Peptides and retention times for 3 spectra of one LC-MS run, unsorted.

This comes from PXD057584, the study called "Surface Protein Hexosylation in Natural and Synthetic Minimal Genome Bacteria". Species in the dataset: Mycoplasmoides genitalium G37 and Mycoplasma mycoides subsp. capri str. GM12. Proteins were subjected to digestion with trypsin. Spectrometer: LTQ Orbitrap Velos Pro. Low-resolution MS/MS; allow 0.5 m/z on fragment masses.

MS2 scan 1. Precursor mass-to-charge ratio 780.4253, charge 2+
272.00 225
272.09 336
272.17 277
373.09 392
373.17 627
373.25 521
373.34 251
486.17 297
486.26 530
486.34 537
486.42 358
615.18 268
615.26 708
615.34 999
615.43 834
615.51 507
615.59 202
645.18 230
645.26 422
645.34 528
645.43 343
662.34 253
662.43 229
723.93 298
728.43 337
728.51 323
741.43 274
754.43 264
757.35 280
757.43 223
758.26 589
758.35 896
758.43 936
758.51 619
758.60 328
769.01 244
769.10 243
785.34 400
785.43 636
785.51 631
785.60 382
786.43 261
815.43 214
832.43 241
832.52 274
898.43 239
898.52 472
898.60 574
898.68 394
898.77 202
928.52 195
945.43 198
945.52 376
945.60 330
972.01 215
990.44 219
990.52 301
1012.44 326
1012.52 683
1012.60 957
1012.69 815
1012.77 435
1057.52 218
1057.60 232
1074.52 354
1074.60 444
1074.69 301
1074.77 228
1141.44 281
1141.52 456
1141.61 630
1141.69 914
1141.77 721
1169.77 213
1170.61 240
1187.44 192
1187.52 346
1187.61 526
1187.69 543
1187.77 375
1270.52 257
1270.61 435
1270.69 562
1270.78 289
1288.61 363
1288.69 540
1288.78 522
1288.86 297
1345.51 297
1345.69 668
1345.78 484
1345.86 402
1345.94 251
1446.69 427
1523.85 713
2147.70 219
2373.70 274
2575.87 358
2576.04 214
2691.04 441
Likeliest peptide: ITGFENIGLELTPR [very strong, 99%]
Peak labels: y2 or b3 272.00 | y3 373.17 | y4 486.34 | y5 615.34 | b6-NH3 or y11++ 645.18 | b6 662.34 | y13++ 723.93 | y6 728.43 | b7-H2O 757.35 | b7-NH3 758.43 | y7 785.43 | b8-NH3 815.43 | b8 832.52 | y8 898.60 | b9-NH3 928.52 | b9 945.52 | y9 1012.60 | b10-NH3 1057.60 | b10 1074.60 | y10 1141.69 | b11-H2O 1169.77 | b11-NH3 1170.61 | b11 1187.69 | b12-H2O 1270.69 | y11 1288.69 | y12 1345.69 | y13 1446.69
tR = 91.5 min

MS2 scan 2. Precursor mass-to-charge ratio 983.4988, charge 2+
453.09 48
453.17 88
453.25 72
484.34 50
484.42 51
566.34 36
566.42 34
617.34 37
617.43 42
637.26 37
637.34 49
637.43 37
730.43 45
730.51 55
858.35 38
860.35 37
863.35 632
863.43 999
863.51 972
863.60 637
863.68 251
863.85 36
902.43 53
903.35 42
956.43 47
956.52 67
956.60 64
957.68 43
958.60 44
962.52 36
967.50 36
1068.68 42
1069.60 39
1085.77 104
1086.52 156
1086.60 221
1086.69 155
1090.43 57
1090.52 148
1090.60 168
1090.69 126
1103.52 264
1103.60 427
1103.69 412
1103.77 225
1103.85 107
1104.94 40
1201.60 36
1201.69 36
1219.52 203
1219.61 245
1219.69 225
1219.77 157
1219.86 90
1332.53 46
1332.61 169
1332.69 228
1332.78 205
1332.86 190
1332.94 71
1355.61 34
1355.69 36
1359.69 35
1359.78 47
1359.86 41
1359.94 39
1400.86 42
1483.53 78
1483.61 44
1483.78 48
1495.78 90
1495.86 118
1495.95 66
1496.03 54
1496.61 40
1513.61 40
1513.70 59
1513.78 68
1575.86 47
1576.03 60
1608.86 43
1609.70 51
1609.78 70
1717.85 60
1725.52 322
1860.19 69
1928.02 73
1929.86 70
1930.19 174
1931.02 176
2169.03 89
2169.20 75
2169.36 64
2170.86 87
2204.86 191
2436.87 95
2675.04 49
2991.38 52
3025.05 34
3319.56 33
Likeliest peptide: IATANYIENIPEALYDR [very strong, 99%]
Peak labels: y3 or b5-H2O 453.17 | y4 566.34 | b6-NH3 617.43 | y5 637.34 | b7-NH3 730.51 | b8-H2O 858.35 | y7 863.43 | y8-H2O 958.60 | a9 962.52 | b10-H2O 1085.77 | b10-NH3 1086.60 | y9 1090.60 | b10 1103.60 | y10-H2O 1201.60 | y10 1219.61 | y11 1332.69 | b13 1400.86 | y12 1495.78 | b14 1513.78 | y13 1609.78
tR = 94.2 min

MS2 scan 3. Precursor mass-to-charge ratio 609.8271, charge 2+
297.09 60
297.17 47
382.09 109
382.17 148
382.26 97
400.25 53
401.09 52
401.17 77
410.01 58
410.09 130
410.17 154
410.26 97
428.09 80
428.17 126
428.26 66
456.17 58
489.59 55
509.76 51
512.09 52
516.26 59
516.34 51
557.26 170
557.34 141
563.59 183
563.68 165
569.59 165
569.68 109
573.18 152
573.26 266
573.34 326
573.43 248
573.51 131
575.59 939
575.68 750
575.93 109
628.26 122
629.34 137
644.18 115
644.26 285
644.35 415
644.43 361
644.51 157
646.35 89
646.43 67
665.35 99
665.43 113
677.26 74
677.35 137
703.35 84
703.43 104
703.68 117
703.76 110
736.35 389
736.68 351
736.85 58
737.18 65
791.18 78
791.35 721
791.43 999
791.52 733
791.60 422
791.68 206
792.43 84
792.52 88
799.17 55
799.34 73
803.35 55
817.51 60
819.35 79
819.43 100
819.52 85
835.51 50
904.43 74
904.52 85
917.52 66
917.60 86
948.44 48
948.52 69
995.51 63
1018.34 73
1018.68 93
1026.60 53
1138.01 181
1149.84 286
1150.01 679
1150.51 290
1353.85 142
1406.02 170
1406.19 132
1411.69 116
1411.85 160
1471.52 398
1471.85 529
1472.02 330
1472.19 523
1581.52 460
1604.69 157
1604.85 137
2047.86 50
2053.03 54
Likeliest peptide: EANIFAGDLLR [very strong, 99%]
Peak labels: b3-H2O 297.09 | a4 400.25 | y3 401.17 | b4-H2O 410.17 | b4 428.17 | y9++ 509.76 | y4 516.26 | b5-H2O 557.26 | y5 573.34 | b5 575.59 | b6-H2O 628.26 | b6-NH3 629.34 | y6 644.35 | b6 646.35 | b7 703.43 | y7 791.43 | y8 904.52 | y9 1018.68 | b10-H2O 1026.60
tR = 83.3 min